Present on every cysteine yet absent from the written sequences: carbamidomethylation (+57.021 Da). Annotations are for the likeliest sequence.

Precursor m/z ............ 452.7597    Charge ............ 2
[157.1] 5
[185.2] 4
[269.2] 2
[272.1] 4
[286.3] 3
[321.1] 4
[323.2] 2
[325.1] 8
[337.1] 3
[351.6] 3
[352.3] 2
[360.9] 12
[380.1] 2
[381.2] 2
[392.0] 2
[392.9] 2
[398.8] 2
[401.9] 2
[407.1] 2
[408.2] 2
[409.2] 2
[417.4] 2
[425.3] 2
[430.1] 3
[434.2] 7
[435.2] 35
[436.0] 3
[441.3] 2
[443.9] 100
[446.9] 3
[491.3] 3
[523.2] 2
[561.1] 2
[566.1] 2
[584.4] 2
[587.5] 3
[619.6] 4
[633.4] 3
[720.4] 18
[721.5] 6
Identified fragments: a2+ = 157.1, b2+ = 185.2, b3+ = 286.3, y3+ = 321.1, y7++ = 360.9, y4+ = 434.2, p-H2O++ = 443.9, y5+ = 491.3, b6+ = 584.4, y7+ = 720.4, y7+ iso1 = 721.5
Matches:
1. ALTQGLSSK, probability 0.99
Modifications: none; Chemical formula: C38H69N11O14; Share of listed intensity explained: 60%; Backbone bonds with an ion: 5 of 8; Neutral mass: 903.505 Da; Residues the ladder does not order: A1-L2, S7-K9

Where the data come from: Enzymatic digestion was performed using trypsin. What were the spectra measured on? LTQ Orbitrap Elite. MS2 resolution: low (0.5 m/z tolerance).